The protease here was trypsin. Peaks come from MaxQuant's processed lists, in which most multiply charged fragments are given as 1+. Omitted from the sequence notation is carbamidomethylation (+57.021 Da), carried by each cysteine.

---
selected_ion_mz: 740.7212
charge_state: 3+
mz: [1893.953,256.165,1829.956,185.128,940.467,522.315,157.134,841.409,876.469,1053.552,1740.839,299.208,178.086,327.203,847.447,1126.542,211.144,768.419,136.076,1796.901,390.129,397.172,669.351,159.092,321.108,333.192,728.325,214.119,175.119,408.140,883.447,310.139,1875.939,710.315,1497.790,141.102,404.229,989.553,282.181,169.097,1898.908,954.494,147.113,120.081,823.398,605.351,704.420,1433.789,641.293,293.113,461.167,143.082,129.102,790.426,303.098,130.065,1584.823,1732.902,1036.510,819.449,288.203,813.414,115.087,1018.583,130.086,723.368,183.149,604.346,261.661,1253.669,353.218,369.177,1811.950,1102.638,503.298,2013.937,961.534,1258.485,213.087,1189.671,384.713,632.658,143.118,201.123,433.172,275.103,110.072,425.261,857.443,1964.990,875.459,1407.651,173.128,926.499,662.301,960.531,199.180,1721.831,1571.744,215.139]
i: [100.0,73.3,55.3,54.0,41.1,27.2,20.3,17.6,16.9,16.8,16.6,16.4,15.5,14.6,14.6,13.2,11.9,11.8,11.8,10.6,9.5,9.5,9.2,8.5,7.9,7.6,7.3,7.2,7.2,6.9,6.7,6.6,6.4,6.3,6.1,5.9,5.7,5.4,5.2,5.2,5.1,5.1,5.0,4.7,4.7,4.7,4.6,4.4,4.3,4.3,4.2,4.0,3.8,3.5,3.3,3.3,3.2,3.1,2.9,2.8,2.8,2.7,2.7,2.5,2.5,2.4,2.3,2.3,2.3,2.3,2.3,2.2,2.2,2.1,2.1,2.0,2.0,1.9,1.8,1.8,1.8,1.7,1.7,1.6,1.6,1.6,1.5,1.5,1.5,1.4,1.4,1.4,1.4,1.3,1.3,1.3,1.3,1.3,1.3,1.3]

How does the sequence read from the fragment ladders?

The 3+ precursor ion, m/z 740.7212, has neutral mass 2219.142 Da.

y ladder, read from the C-terminal end, beginning with water plus a proton (19.018):
y1 175.119: +156.101 = R
y2 288.203: +113.084 = L/I
y3 425.261: +137.058 = H
y4 522.315: +97.054 = P
y5 669.351: +147.036 = M(+15.99)
y6 768.419: +99.068 = V
y7 883.447: +115.028 = D
y8 940.467: +57.020 = G
y9 1053.552: +113.085 = L/I
y11 1253.669: +200.117 = perhaps L/I + S, or T + V (order unknown)
y13 1497.790: +244.121 = perhaps F + P, or L/I + M (order unknown)
y14 1584.823: +87.033 = S
y16 1796.901: +212.078 = perhaps D + P (order unknown)
y17 1893.953: +97.052 = P
y18 1964.990: +71.037 = A
Going from the last y ion to the whole peptide (MH+): 255.16 = perhaps R + V (order unknown)

b ladder from the N-terminus, baseline proton = 1.007:
b2 185.128: +184.121 = perhaps A + L/I (order unknown)
b3 256.165: +71.037 = A
b4 327.203: +71.038 = A
b 723.368: +396.165 = residues not identified by this step

From these steps alone: [gap 184.121]AAP[gap 212.078]S[gap 244.121][gap 200.117]LGDVM(ox)PHLR. L stands for leucine or isoleucine, which have the same mass.

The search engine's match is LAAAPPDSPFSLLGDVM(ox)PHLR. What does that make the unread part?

- LA: calculated 184.121, observed 184.121
- PD: calculated 212.080, observed 212.078
- PF: calculated 244.121, observed 244.121
- SL: calculated 200.116, observed 200.117
Peptide mass: 2219.141 Da (calculated).

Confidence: almost certain, 99%
Peak annotations:
m/z 175.119: y1 +R
m/z 288.203: y2 +L
m/z 425.261: y3 +H
m/z 522.315: y4 +P
m/z 261.661: y4^2
m/z 669.351: y5 +M(ox)
m/z 768.419: y6 +V
m/z 384.713: y6^2
m/z 883.447: y7 +D
m/z 940.467: y8 +G
m/z 1053.552: y9 +L
m/z 1253.669: y11 +SL
m/z 1497.790: y13 +PF
m/z 1584.823: y14 +S
m/z 1796.901: y16 +PD
m/z 1893.953: y17 +P
m/z 1964.990: y18 +A
m/z 185.128: b2 +LA
m/z 256.165: b3 +A
m/z 327.203: b4 +A
m/z 723.368: b8
m/z 605.351: y5-CH4SO
m/z 704.420: y6-CH4SO
m/z 819.449: y7-CH4SO
m/z 876.469: y8-CH4SO
m/z 989.553: y9-CH4SO
m/z 1102.638: y10-CH4SO
m/z 1189.671: y11-CH4SO
m/z 1433.789: y13-CH4SO
m/z 1732.902: y16-CH4SO
m/z 1829.956: y17-CH4SO
m/z 1875.939: y17-H2O
m/z 503.298: b6-H2O
m/z 1036.510: b11-H2O
m/z 157.134: a2
m/z 299.208: a4
m/z 115.087: int AA-CO
m/z 141.102: int AP-CO
m/z 143.082: int AA
m/z 169.097: int AP
m/z 173.128: int SL-CO
m/z 201.123: int SL
m/z 213.087: int PD
m/z 214.119: int AAA
m/z 310.139: int PPD
m/z 397.172: int PPDS
m/z 641.293: int PPDSPF
m/z 110.072: H immonium
m/z 120.081: F immonium